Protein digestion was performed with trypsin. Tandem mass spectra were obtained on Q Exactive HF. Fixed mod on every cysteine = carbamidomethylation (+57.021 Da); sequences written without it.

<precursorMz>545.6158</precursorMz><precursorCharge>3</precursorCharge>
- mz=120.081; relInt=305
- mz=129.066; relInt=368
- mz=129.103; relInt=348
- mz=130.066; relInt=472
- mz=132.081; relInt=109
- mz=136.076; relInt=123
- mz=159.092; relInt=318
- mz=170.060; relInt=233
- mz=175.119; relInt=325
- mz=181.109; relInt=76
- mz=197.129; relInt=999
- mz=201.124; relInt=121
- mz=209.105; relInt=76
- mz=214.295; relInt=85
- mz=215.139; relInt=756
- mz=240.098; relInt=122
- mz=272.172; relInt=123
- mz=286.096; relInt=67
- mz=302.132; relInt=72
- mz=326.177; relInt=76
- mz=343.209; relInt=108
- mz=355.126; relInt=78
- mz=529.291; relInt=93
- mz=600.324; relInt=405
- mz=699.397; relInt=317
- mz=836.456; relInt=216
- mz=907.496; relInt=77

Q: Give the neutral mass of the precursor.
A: Computed: 1633.826 Da. Method: (m/z − 1.00728) × 3.

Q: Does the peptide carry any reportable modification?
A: Nope.

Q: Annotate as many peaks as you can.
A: 175.12 y1+ +R, 272.17 y2+ +P, 343.21 y3+ +A, 529.29 y4+ +W, 600.32 y5+ +A, 699.40 y6+ +V, 836.46 y7+ +H, 907.50 y8+ +A, 215.14 a2+, 181.11 int(AH-CO), 209.11 int(AH), 159.09 immonium W

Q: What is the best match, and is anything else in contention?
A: EIEQDLAHVAWAPR
Assignment confidence: almost certain, 99%

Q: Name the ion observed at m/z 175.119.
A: For m/z 175.119, the assignment is y1+: the last residue (R), charge 1+.

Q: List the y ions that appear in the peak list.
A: y1, y2, y3, y4, y5, y6, y7 and y8.

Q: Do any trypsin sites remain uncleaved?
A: Zero missed sites.

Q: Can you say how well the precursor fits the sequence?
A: m/z calculated: 545.6144. Resulting error: +2.6 ppm.